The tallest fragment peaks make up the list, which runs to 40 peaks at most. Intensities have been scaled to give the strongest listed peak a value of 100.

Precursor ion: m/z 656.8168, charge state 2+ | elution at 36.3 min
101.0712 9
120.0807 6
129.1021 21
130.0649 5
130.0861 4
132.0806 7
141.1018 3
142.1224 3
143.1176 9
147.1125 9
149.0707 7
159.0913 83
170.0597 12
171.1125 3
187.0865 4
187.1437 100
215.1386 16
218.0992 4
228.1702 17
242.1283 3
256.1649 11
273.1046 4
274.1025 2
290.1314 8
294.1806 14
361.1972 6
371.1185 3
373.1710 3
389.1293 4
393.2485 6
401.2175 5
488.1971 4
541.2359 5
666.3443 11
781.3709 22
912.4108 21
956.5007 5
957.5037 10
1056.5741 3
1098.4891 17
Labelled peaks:
y1: 147.11
y2: 294.18
y3: 393.25
y6: 666.34
y7: 781.37
y8: 912.41
y9: 1098.49
b2: 215.14
b3: 401.22
y1-H2O: 129.10
y1-NH3: 130.09
y9-NH3(2+): 541.24
a2: 187.14
internal-GSE: 274.10
internal-GSEV: 373.17
internal-DGSE: 389.13
Imm-F: 120.08
Imm-W: 159.09
Interpretation: TLWMDGSEVFK
Reliability: 99%
Other possibilities: none in contention
Chemical formula: C60H89N13O18S
Explained intensity: 72%
Bonds covered: 7 of 10
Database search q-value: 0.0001
Source protein: Beta-ketoacyl-[acyl-carrier-protein] synthase III (fabH, A3DDZ1)
Residues: 216-226
Organism: Acetivibrio thermocellus
Measured neutral mass: 1311.619 Da

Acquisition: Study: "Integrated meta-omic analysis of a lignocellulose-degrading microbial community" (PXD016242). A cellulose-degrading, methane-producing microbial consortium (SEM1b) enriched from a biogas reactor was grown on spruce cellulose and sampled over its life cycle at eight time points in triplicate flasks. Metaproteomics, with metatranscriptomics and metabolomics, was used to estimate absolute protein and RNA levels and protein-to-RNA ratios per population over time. Experimental condition: organism: SEM1b microbial consortium (Ruminiclostridium thermocellum, Coprothermobacter proteolyticus, Methanothermobacter thermautotrophicus and others); material: cells from culture; medium: spruce cellulose medium; time: 13 h. Digestion: trypsin. Instrument and fragmentation method: Q Exactive, HCD.